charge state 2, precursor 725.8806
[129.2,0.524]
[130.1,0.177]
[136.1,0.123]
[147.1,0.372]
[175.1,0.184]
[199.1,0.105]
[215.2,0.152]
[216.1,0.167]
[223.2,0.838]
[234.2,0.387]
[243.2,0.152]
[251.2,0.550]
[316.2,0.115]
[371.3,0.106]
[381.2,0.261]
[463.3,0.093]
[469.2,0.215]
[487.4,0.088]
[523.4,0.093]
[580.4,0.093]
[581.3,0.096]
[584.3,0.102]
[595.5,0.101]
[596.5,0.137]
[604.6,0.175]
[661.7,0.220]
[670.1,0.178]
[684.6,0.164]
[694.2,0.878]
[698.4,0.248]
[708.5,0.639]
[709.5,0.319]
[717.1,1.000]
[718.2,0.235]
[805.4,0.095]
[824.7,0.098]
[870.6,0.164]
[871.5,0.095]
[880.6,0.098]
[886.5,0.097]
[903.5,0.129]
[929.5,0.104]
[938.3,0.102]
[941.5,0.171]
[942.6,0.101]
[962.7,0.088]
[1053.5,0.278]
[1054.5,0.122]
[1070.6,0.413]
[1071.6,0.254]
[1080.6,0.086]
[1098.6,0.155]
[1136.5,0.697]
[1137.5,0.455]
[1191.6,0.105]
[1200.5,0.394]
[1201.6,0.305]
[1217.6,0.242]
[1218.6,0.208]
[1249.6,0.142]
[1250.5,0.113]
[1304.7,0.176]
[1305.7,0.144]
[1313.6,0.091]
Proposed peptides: {"LEQTRLEAEFSK": 0.99}
Modified residues: none
Chemical formula: C63H103N17O22
Precursor error: +0.2 ppm
Matched intensity: 39%
Cleavages seen: 7 of 11
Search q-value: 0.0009
Residues whose order the peaks leave open: L1-E2, T4-E7
Peak identities: 129.2 is y(1)-H2O+, 147.1 is y(1)+, 215.2 is a(2)+, 216.1 is y(2)-H2O+, 234.2 is y(2)+, 243.2 is b(2)+, 371.3 is b(3)+ or b(6)++, 381.2 is y(3)+, 581.3 is y(5)+, 717.1 is parent-H2O++, 805.4 is y(7)-H2O+, 870.6 is b(7)+, 871.5 is b(7)+ iso1, 941.5 is b(8)+, 942.6 is b(8)+ iso1, 1053.5 is b(9)-NH3+, 1054.5 is b(9)-NH3+ iso1, 1070.6 is b(9)+, 1071.6 is b(9)+ iso1, 1080.6 is y(9)+, 1191.6 is y(10)-NH3+, 1217.6 is b(10)+, 1218.6 is b(10)+ iso1, 1304.7 is b(11)+, 1305.7 is b(11)+ iso1

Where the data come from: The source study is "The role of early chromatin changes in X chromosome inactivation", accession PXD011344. Taxon: Mus musculus. Sample details: strain: TX1072 female embryonic stem cell line or derived clone; material: embryonic stem cell nuclear extract; extract: anti-FLAG immunoprecipitation, on-bead digest. The proteins underwent trypsin digestion. Which instrument and fragmentation? Orbitrap Fusion and HCD. Low-resolution MS/MS; allow 0.5 m/z on fragment masses.